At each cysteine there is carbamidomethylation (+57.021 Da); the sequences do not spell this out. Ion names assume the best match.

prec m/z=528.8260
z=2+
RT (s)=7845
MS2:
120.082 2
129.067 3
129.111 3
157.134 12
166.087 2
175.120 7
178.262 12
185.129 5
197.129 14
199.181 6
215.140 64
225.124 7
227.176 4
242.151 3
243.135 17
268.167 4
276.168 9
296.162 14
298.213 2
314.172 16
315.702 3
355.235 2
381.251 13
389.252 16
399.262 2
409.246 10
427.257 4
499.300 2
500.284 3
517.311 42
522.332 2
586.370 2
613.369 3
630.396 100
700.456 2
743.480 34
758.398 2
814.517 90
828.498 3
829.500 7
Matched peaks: {"y1 +R": 175.12, "y2 +T": 276.17, "y3 +L": 389.25, "y4 +Q": 517.31, "y5 +L": 630.40, "y5 2+": 315.70, "y6 +I": 743.48, "y7 +A": 814.52, "b2 +EI": 243.14, "b3 +A": 314.17, "b4 +I": 427.26, "y4-H2O": 499.30, "y4-NH3": 500.28, "y5-NH3": 613.37, "b2-H2O": 225.12, "b3-H2O": 296.16, "b4-H2O": 409.25, "b5-H2O": 522.33, "a2": 215.14, "a4": 399.26, "internal IA-CO": 157.13, "internal IA": 185.13, "internal IL-CO": 199.18, "internal IL": 227.18, "internal LQ": 242.15, "internal IAI": 298.21, "internal ILQ": 355.24}
Likeliest peptide: EIAILQLTR (high)
Chemical formula: C47H85N13O14; Mass error: +3.4 ppm; Explained intensity: 88%; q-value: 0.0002; Source protein: sn-glycerol-3-phosphate-binding periplasmic protein UgpB (ugpBch1, Q2K6L4); Protein positions: 296-304; Protein's organism: Rhizobium etli; Precursor neutral mass: 1055.637 Da; Stretches of unproven order: E1-I2

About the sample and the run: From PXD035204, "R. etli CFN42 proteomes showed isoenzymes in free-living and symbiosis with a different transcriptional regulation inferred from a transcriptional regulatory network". Organism: Rhizobium etli CFN 42. Cells lysed in urea/CHAPS, reduced, alkylated with IAA, ethanol-precipitated, lysines chemically acetylated, trypsin-digested, SDC removed; nano-LC-MS/MS on Orbitrap, MaxQuant label-free identification. Recorded for this sample: strain: CFN42; material: bacteroids from root nodules; setting: symbiosis with Phaseolus vulgaris; time: 18 days post-inoculation. Digestion enzyme: trypsin. Instrument and fragmentation method: LTQ, HCD.